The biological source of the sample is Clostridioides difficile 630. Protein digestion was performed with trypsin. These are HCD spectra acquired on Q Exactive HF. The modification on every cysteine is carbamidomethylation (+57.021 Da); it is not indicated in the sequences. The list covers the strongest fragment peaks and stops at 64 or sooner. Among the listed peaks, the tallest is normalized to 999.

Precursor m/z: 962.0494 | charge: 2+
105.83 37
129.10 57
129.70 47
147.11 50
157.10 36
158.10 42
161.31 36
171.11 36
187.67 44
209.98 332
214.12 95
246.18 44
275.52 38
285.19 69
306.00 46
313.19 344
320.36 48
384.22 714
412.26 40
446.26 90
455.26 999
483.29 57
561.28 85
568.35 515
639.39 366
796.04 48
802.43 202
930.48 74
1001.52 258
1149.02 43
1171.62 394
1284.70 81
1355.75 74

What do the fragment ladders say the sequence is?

Given a precursor m/z of 962.0494 and a charge of 2+, the neutral mass equals 1922.084 Da.

y series, C-terminal end first, starting from the mass of water plus a proton (19.018):
y1 147.11: +128.09 = K
y2 246.18: +99.07 = V
y4 446.26: +200.08 = a gap that may be A + E (this step gives no order)
y5 561.28: +115.02 = D
y(n) 802.43: +241.15 = a gap that may be L/I + Q (this step gives no order)
y(n) 930.48: +128.05 = Q
y(n) 1001.52: +71.04 = A
y(n) 1171.62: +170.10 = a gap that may be A + V, or G + L/I (this step gives no order)
y(n) 1284.70: +113.08 = L/I
y(n) 1355.75: +71.05 = A
Mass difference, last y ion to MH+: 567.34 = an unread stretch

b series, read from the N-terminus, starting from a proton (1.007):
b(n) 157.10: +156.09 = a gap that may be R, or G + V (this step gives no order)
b(n) 214.12: +57.02 = G
b(n) 313.19: +99.07 = V
b(n) 384.22: +71.03 = A
b(n) 455.26: +71.04 = A
b(n) 568.35: +113.09 = L/I
b(n) 639.39: +71.04 = A

Putting the steps together: [gap 156.09]GVAALAL[gap 170.10]AQ[gap 241.15]D[gap 200.08]VK. This is not a full sequence. L stands for leucine or isoleucine, which have the same mass.

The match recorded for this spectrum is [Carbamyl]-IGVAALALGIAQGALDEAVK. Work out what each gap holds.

Gap 156.09 -> [Carbamyl]-I (156.090)
Gap 170.10 -> GI (170.106)
Gap 241.15 -> GAL (241.143)
Gap 200.08 -> EA (200.080)
Total: 1922.084 Da calculated, 1922.084 Da from the precursor.

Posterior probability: 90%
Identified fragments:
y1	147.11
y2	246.18
y4	446.26
y5	561.28
y8	802.43
y9	930.48
y10	1001.52
y12	1171.62
y13	1284.70
y14	1355.75
b1	157.10
b2	214.12
b3	313.19
b4	384.22
b5	455.26
b6	568.35
b7	639.39
a1	129.10
a3	285.19
int(VA)	171.11